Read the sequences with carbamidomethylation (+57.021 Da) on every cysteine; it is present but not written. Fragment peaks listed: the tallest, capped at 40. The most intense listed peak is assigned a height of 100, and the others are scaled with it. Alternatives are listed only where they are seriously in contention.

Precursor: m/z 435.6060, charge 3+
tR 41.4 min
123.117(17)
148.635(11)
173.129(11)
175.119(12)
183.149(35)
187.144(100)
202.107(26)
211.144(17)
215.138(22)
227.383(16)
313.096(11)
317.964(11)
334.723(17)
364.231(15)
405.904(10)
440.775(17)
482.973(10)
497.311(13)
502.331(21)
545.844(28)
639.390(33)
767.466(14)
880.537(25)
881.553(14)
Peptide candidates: {"TLPLLQHLITR": "99%"}
PTMs: none; Calculated mass: 1303.7976 Da; Error: -1.1 ppm; Explained intensity: 70%; Cleavages seen: 7 of 10; Protein match: ATP-dependent RNA helicase RhlE (rhlE, P25888); Position in protein: 56-66; Neutral mass: 1303.796 Da; Residues whose order the peaks leave open: T1-L2, L8-T10
Fragment ions: 175.119: y1 | 183.149: internal LP-CO | 187.144: a2 | 211.144: internal LP | 215.138: b2 | 364.231: y9+++ | 440.775: y7++ | 497.311: y8++ | 502.331: y4 | 545.844: y9++ | 639.390: y5 | 767.466: y6 | 880.537: y7

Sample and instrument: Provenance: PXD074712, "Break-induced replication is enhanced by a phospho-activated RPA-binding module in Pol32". The study covers Escherichia coli and Saccharomyces cerevisiae. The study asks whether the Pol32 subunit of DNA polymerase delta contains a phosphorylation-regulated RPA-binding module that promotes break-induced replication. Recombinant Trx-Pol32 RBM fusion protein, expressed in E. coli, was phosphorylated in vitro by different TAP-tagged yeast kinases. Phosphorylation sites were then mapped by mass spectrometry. Experimental condition: material: recombinant Trx-Pol32 RBM (aa 248-264) fusion protein expressed in E. coli; treatment: in vitro kinase reaction with TAP-tagged Rim11. Protein cleavage by trypsin. The mass spectrometer used was Orbitrap Exploris 480, with HCD as the fragmentation method.